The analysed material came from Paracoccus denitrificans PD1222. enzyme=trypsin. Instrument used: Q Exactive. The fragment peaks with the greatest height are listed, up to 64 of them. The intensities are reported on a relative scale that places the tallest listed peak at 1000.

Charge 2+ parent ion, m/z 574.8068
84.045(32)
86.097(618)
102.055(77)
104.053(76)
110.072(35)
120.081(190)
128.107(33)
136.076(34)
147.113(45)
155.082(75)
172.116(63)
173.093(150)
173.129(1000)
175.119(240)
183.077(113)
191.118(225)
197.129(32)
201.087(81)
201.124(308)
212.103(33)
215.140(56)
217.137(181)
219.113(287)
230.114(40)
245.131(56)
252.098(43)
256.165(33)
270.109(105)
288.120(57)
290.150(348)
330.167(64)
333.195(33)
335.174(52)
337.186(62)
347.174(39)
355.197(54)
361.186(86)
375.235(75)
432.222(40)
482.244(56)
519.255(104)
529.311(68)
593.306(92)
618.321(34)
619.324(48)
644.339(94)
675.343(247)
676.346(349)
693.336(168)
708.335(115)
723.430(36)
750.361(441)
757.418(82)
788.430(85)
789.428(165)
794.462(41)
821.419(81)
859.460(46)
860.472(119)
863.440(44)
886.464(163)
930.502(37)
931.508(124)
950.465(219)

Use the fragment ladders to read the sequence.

The precursor's neutral mass is 1147.599 Da, given m/z 574.8068 and charge 2+.

The y-ion series, read from the C-terminus, with a start of 19.018 (water plus a proton):
y1 175.119: +156.101 = R
y(n) 432.222: +257.103 = possibly A + W, or C(+57.02) + P, or E + Q (order not shown)
y(n) 519.255: +87.033 = S
y(n) 618.321: +99.066 = V
y(n) 675.343: +57.022 = G
y(n) 930.502: +255.159 = possibly R + V (order not shown)
From the final y ion to the whole peptide (MH+): 218.10 = possibly A + F (order not shown)

In the b series, reading runs from the N-terminus and begins at a proton (1.007):
b2 219.113: +218.106 = possibly A + F (order not shown)
b3 290.150: +71.037 = A
b4 361.186: +71.036 = A
b(n) 788.430: +427.244 = an unresolved gap
b(n) 859.460: +71.030 = A
From the last b ion to the whole peptide (MH+, less water): 271.14 = possibly D + R (order not shown)

From b 361.186, y 675.343 and the neutral mass: 113.08 = L/I
From b 788.430, y 432.222 and the neutral mass: 71.04 = A
From b 859.460, y 175.119 and the neutral mass: 115.03 = D

These singly charged ions give only part of the sequence: [218.106 Da]AALGVSAADR. L stands for leucine or isoleucine, which have the same mass.

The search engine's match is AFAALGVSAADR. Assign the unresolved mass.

AF accounts for the 218.106 gap (calc. 218.106).
The whole peptide comes to 1147.599 Da, against 1147.599 measured.

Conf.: 0.99
Interpreted peaks: 175.119 y1, 432.222 y4, 519.255 y5, 618.321 y6, 675.343 y7, 930.502 y10, 219.113 b2, 290.150 b3, 361.186 b4, 788.430 b9, 859.460 b10, 191.118 a2, 333.195 a4, 212.103 internal SAA-H2O, 230.114 internal SAA, 256.165 internal AAL, 86.097 imm. L/I, 120.081 imm. F